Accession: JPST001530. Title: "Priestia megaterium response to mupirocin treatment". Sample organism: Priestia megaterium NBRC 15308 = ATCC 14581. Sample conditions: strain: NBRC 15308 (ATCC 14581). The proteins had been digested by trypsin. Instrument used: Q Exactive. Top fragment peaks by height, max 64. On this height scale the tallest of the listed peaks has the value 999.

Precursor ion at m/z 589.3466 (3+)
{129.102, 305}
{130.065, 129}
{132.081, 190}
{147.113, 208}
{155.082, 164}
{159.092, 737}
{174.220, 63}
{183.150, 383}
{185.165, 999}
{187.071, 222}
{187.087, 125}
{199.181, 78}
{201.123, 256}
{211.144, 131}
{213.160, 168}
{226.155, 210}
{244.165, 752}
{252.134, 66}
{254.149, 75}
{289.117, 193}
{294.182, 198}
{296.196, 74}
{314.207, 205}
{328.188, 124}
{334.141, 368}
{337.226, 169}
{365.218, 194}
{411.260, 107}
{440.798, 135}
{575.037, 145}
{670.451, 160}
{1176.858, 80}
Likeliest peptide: VIDAFWPGPLTVILPK
Posterior probability: 90%
Modifications: none
Precursor error: +0.1 ppm
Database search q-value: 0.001
From protein: Threonylcarbamoyl-AMP synthase (BG04_2159, A0A0B6ALX0)
Residues: 93-108
Stretches of unproven order: V1-I2, A4-G8, P9-L10, T11-L14
Peak labels: 147.113 -> y1, 244.165 -> y2, 670.451 -> y6, 440.798 -> y8^2+, 213.160 -> b2, 328.188 -> b3, 129.102 -> y1-H2O, 226.155 -> y2-H2O, 185.165 -> a2, 155.082 -> int(PG), 183.150 -> int(PL-CO), 187.071 -> int(DA), 201.123 -> int(TV), 211.144 -> int(PL), 252.134 -> int(PGP), 296.196 -> int(LTV-H2O), 314.207 -> int(LTV), 334.141 -> int(DAF), 365.218 -> int(PGPL), 411.260 -> int(PLTV), 159.092 -> W immonium